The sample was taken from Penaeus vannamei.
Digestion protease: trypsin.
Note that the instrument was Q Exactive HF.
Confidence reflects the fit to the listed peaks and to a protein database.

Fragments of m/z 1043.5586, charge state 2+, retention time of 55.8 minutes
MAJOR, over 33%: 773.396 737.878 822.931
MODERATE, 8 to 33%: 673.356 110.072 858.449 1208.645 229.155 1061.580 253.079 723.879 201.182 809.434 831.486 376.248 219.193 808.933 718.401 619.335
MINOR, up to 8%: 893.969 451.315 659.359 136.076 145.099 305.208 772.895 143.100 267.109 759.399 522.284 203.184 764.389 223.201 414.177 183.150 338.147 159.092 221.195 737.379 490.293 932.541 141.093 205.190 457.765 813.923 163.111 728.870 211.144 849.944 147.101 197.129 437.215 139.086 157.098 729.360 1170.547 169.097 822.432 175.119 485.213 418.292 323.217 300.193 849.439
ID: (itraq8)-ANEVITEFHEAVAAAPL
Assignment confidence: 0.99
Elemental formula: C87[13C]7H148N23[15N]O29
Precursor mass error: -1.1 ppm
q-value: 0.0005
Protein match: Tumor protein D54 (C7M84_004607, A0A423TJZ6)
Protein positions: 475-491
Taxon: Penaeus vannamei
Precursor neutral mass: 2085.103 Da
Order taken from the database: P16-L17
Fragment ions:
110.072  imm. H
169.097  internal AP
211.144  y2-H2O
229.155  y2
267.109  internal HE
300.193  y3
338.147  internal HEA
376.248  b1
414.177  internal EFH
437.215  internal HEAV
485.213  internal FHEA
490.293  b2
619.335  b3
673.356  b9++
718.401  b4
728.870  b10-H2O++
729.360  b10-NH3++
737.878  b10++
764.389  b11-H2O++
773.396  b11++
813.923  b12-H2O++
822.931  b12++
831.486  b5
849.439  b13-H2O++
849.944  b13-NH3++
858.449  b13++
893.969  b14++
932.541  b6
1061.580  b7
1208.645  b8